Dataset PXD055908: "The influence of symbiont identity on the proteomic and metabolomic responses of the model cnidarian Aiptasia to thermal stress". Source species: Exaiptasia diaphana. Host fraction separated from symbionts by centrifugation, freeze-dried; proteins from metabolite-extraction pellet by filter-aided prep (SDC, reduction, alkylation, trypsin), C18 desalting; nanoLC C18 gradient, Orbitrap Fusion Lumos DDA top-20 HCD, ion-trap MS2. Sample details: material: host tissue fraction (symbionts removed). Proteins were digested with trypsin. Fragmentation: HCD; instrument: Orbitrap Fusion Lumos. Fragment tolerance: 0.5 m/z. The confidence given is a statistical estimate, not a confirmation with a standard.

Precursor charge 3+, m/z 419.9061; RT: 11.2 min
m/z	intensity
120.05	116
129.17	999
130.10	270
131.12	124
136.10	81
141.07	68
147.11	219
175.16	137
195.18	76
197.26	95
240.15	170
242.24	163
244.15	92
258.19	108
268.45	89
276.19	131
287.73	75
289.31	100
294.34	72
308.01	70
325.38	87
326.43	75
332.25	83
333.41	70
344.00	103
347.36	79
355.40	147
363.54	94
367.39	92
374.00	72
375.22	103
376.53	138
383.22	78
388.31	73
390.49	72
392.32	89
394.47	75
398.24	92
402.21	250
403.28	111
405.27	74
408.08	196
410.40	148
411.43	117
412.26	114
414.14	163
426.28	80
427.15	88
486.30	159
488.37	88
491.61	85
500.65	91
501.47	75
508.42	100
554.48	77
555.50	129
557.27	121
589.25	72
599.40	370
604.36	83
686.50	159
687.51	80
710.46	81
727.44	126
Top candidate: EKGEKPTIVEK
Confidence: confident, 99%
Competing matches: none
Monoisotopic mass: 1256.6976 Da
Precursor error: -0.9 ppm
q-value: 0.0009
Precursor neutral mass: 1256.696 Da
Matched peaks:
120.05	116	?
129.17	999	y1-H2O+
130.10	270	?
131.12	124	?
136.10	81	?
141.07	68	?
147.11	219	y1+
175.16	137	?
195.18	76	?
197.26	95	?
240.15	170	b2-H2O+
242.24	163	?
244.15	92	?
258.19	108	b2+ or y2-H2O+
268.45	89	?
276.19	131	y2+
287.73	75	?
289.31	100	?
294.34	72	?
308.01	70	?
325.38	87	?
326.43	75	?
332.25	83	?
333.41	70	?
344.00	103	y6++
347.36	79	?
355.40	147	?
363.54	94	?
367.39	92	?
374.00	72	?
375.22	103	y3+
376.53	138	?
383.22	78	?
388.31	73	?
390.49	72	?
392.32	89	?
394.47	75	?
398.24	92	?
402.21	250	?
403.28	111	?
405.27	74	?
408.08	196	y7++
410.40	148	?
411.43	117	?
412.26	114	?
414.14	163	precursor-H2O+++
426.28	80	b4-H2O+
427.15	88	?
486.30	159	?
488.37	88	y4+
491.61	85	?
500.65	91	?
501.47	75	?
508.42	100	?
554.48	77	?
555.50	129	?
557.27	121	?
589.25	72	y5+
599.40	370	?
604.36	83	?
686.50	159	y6+
687.51	80	y6+ 13C
710.46	81	?
727.44	126	?